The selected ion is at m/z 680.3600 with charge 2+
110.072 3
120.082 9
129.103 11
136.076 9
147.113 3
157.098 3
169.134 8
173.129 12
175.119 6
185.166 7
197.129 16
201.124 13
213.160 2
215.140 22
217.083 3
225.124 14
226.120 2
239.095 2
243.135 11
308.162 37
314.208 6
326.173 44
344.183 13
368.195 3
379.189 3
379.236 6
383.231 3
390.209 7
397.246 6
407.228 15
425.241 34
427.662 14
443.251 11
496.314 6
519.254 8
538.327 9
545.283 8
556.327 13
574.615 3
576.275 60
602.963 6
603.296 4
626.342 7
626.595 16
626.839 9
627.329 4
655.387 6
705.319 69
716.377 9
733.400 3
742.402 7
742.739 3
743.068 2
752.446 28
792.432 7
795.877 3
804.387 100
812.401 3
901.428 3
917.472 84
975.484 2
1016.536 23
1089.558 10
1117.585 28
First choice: [Acetyl]-SITVLVEGENTR
Probability: 99%
PTMs: acetylation on the N-terminus
Precursor mass error: +0.9 ppm
Matched intensity: 65%
Source protein: DNA replication licensing factor MCM7 (MCM7, P33993)
Protein's organism: Homo sapiens
Neutral mass: 1358.705 Da
Order taken from the database: S1-I2, N10-T11
Labelled peaks: 173.129 = internal TV-CO, 175.119 = y1, 185.166 = internal VL-CO, 201.124 = internal TV, 213.160 = internal VL, 215.140 = a2, 225.124 = b2-H2O, 243.135 = b2, 314.208 = internal ITV, 326.173 = b3-H2O, 344.183 = b3, 390.209 = y3, 425.241 = b4-H2O, 443.251 = b4, 519.254 = y4, 538.327 = b5-H2O, 576.275 = y5, 705.319 = y6, 804.387 = y7, 917.472 = y8, 1016.536 = y9, 1117.585 = y10

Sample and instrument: Sample source (organism): Homo sapiens. Proteolysis was carried out with trypsin. Fragmented using HCD.